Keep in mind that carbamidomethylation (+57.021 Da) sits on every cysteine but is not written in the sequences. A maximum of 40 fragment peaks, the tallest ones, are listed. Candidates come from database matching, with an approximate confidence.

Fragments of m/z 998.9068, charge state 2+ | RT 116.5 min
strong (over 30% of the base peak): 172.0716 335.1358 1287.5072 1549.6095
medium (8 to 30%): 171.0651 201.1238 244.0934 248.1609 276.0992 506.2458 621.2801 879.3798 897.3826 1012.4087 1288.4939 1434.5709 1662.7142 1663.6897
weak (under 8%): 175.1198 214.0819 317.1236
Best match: NGYIDFGW[Dioxidation]DEFDEETK
Estimated probability: 85%
Also possible: none
Formula: C89H117N19O34 | Precursor error: -1.0 ppm
Labelled peaks:
- 172.0716: b2
- 248.1609: y2
- 276.0992: internal GW[Dioxidation]
- 317.1236: b3-H2O
- 335.1358: b3
- 506.2458: y4
- 621.2801: y5
- 879.3798: y7-H2O
- 897.3826: y7
- 1012.4087: y8
- 1287.5072: y10
- 1434.5709: y11
- 1549.6095: y12

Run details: Sample details: organism: Thalassiosira pseudonana; strain: CCMP1335; material: whole cells; treatment: cobalt added (no zinc); time: log phase; medium: EDTA-buffered trace metal seawater medium. The proteins were cleaved with trypsin. Acquired on Q Exactive.